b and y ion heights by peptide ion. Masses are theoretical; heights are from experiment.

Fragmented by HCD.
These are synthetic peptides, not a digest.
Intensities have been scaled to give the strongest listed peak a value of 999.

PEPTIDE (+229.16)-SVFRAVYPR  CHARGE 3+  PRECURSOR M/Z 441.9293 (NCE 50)
175.119   729 <y1>
272.172   320 <y2>
317.202   999 <b1>
360.224   420 <b4++>
395.742   40 <b5++>
416.271   639 <b2>
435.235   130 <y3>
534.303   120 <y4>
563.339   210 <b3>
605.341   190 <y5>
719.440   20 <b4>

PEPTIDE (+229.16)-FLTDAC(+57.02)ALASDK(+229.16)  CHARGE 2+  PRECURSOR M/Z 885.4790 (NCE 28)
376.276   999 <y1>
377.239   350 <b1>
490.323   310 <b2>
491.303   140 <y2>
578.335   220 <y3>
591.370   140 <b3>
649.372   220 <y4>
706.397   619 <b4>
762.456   110 <y5>
777.434   120 <b5>
833.493   90 <y6>
937.465   90 <b6>
993.524   90 <y7>
1008.502   90 <b7>
1064.561   280 <y8>
1121.586   100 <b8>
1179.588   70 <y9>
1192.623   70 <b9>
1279.655   30 <b10>
1280.635   120 <y10>
1393.719   70 <y11>
1394.682   190 <b11>

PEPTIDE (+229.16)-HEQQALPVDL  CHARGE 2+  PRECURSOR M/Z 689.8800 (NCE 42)
132.102   77 <y1>
247.129   250 <y2>
346.197   77 <y3>
367.229   673 <b1>
412.217   615 <b5++>
443.250   269 <y4>
496.272   673 <b2>
624.330   941 <b3>
752.389   999 <b4>
823.426   845 <b5>
936.510   173 <b6>

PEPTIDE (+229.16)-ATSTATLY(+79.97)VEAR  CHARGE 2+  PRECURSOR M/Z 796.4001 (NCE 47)
175.119   999 <y1>
246.156   869 <y2>
301.207   460 <b1>
375.199   100 <y3>
402.255   250 <b2>
474.267   90 <y4>
489.287   240 <b3>
590.335   340 <b4>
661.372   400 <b5>
762.419   480 <b6>
875.504   160 <b7>

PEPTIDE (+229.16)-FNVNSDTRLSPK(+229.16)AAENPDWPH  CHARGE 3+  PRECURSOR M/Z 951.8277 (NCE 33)
156.077   569 <y1>
253.130   999 <y2>
377.239   70 <b1>
439.209   151 <y3>
491.282   58 <b2>
590.350   46 <b3>
651.289   70 <y5>
682.362   35 <b10++>
704.393   23 <b4>
906.452   558 <b6>
909.517   46 <b12++>
945.036   35 <b13++>
974.516   105 <y15++>
980.554   46 <b14++>
1045.076   93 <b15++>
1102.097   209 <b16++>
1150.624   35 <b17++>
1208.137   709 <b18++>
1301.177   81 <b19++>
1349.703   58 <b20++>

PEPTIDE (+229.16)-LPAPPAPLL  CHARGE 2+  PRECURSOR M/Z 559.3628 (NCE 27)
132.102   10 <y1>
245.186   40 <y2>
342.239   659 <y3>
510.329   20 <y5>
511.344   220 <b3>
607.381   80 <y6>
608.397   40 <b4>
775.471   40 <y8>
776.487   999 <b6>
986.624   20 <b8>

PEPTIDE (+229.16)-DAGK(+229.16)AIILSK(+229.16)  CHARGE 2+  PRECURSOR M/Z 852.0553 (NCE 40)
345.197   539 <b1>
376.276   999 <y1>
416.234   170 <b2>
451.279   170 <b5++>
463.308   709 <y2>
473.256   190 <b3>
507.821   290 <b6++>
564.363   150 <b7++>
576.392   559 <y3>
615.931   110 <y7++>
620.905   80 <b8++>
644.442   110 <y8++>
679.960   709 <y9++>
689.476   420 <y4>
830.514   759 <b4>
873.597   420 <y6>
901.551   979 <b5>
1014.635   909 <b6>
1127.719   599 <b7>
1240.803   300 <b8>
1287.876   80 <y8>
1327.835   80 <b9>
1358.914   130 <y9>

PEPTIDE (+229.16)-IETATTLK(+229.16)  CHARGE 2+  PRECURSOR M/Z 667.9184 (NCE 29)
343.254   819 <b1>
376.276   749 <y1>
472.297   849 <b2>
489.360   230 <y2>
573.345   290 <b3>
590.407   270 <y3>
644.382   420 <b4>
691.455   509 <y4>
745.429   240 <b5>
762.492   380 <y5>
846.477   220 <b6>
863.540   729 <y6>
959.561   360 <b7>
992.583   999 <y7>

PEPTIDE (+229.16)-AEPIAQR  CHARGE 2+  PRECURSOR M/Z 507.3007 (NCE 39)
175.119   999 <y1>
301.207   300 <b1>
303.178   40 <y2>
374.215   80 <y3>
430.250   999 <b2>
527.303   430 <b3>
584.352   909 <y5>
640.387   749 <b4>
711.424   529 <b5>
713.394   190 <y6>
839.482   190 <b6>

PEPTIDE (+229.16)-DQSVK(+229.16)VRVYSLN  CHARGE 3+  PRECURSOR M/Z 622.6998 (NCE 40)
133.061   261 <y1>
246.145   45 <y2>
345.197   999 <b1>
473.256   170 <b2>
508.811   851 <b5++>
558.345   295 <b6++>
560.288   295 <b3>
636.395   45 <b7++>
659.356   148 <b4>
697.422   57 <y10++>
751.410   57 <y6>
761.451   216 <y11++>
767.461   34 <b9++>
810.977   170 <b10++>
850.478   45 <y7>

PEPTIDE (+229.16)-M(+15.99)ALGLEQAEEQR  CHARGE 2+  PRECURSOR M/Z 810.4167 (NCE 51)
175.119   999 <y1>
303.178   759 <y2>
377.206   160 <b1>
432.220   210 <y3>
448.243   90 <b2>
561.327   40 <b3>
618.348   150 <b4>
632.300   80 <y5>
731.432   40 <b5>
760.358   90 <y6>
860.475   10 <b6>
889.401   30 <y7>
1002.485   20 <y8>
1059.506   30 <y9>
1172.591   20 <y10>
1243.628   30 <y11>

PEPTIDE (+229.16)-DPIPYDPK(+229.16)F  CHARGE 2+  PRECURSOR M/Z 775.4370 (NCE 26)
345.197   270 <b1>
442.250   20 <b2>
498.274   40 <y6++>
555.334   240 <b3>
603.342   20 <y8++>
620.397   909 <y3>
692.897   80 <b8++>
735.424   30 <y4>
815.450   20 <b5>
930.477   999 <b6>
995.540   320 <y6>
1205.677   320 <y8>